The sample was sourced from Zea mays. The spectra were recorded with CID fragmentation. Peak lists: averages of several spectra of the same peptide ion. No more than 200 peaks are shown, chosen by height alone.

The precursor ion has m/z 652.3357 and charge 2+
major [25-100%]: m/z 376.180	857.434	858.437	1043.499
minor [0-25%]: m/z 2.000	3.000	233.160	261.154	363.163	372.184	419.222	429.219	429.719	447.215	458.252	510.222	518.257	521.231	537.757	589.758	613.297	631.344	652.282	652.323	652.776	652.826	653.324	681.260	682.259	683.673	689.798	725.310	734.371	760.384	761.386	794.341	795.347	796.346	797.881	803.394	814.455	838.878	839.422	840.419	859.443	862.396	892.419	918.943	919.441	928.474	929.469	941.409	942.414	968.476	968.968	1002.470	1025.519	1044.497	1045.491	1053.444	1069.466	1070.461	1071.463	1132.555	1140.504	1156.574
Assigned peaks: 233.160 a2, 261.154 b2, 372.184 y7-NH3++, 376.180 b3, 419.222 a4, 429.219 y8++, 429.719 y8++ isotope, 447.215 b4, 518.257 y5, 631.344 y6, 652.323 prec++, 652.826 prec++ isotope, 653.324 prec++ 2nd isotope, 760.384 y7, 761.386 y7 isotope, 839.422 y8-H2O, 840.419 y8-H2O isotope, 857.434 y8, 858.437 y8 isotope, 859.443 y8 2nd isotope, 928.474 y9, 929.469 y9 isotope, 1043.499 y10, 1044.497 y10 isotope, 1045.491 y10 2nd isotope, 1156.574 y11
Leading candidate: FLDAPELSGQAR, almost certain, 99%
Modified residues: none
Chemical formula: C57H90N16O19
Theoretical neutral mass: 1302.6568 Da
Intensity explained: 62%
Bonds covered: 7 of 11